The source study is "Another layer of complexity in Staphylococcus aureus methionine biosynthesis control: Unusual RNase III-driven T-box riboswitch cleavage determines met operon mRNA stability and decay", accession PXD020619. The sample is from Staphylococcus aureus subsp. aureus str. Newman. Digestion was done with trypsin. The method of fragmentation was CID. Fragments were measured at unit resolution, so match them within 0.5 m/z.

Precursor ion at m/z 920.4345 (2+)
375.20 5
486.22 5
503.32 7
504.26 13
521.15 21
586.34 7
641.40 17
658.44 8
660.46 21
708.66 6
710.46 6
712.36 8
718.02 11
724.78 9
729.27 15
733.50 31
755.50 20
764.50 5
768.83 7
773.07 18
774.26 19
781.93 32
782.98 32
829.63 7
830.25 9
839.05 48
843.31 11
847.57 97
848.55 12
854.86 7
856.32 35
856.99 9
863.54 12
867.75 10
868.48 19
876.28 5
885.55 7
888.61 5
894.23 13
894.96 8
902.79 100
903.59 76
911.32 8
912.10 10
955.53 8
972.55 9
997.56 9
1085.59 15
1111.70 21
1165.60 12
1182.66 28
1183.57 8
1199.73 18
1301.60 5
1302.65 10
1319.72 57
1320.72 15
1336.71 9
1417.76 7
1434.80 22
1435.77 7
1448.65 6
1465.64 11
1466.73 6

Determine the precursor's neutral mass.
It comes to 1838.854 Da, via (m/z − 1.00728) × 2.

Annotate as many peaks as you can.
y3 at 375.20 | y6 at 755.50 | y7 at 868.48 | y8 at 997.56 | y9 at 1111.70 | y10 at 1182.66 | y11 at 1319.72 | y12 at 1434.80 | y12^2 at 718.02 | y13^2 at 781.93 | y14^2 at 863.54 | b4 at 521.15 | b5 at 658.44 | b6 at 729.27 | b7 at 843.31 | b8 at 972.55 | b9 at 1085.59 | b10 at 1199.73 | b11 at 1336.71 | b12 at 1465.64 | b12^2 at 733.50 | b14^2 at 847.57 | y4-H2O at 486.22 | y10-NH3 at 1165.60 | y11-H2O at 1301.60 | y11-NH3 at 1302.65 | y12-NH3 at 1417.76 | y13-H2O^2 at 773.07 | b4-H2O at 503.32 | b6-NH3 at 712.36 | b8-NH3 at 955.53 | b12-NH3 at 1448.65 | y4 or b4-NH3 at 504.26 | y5 or b5-NH3 at 641.40 | p-H2O^2 at 911.32 | y10 iso1 at 1183.57 | y11 iso1 at 1320.72 | y12 iso1 at 1435.77 | b12 iso1 at 1466.73

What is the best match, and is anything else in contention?
NYKDHANELNHEVEK
ID confidence: 99%
Next best: none close

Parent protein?
Uncharacterized protein SAV0968 (SAV0968, Q99VC2), residues 101 to 115.

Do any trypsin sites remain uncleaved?
Uncut after K3; total 1.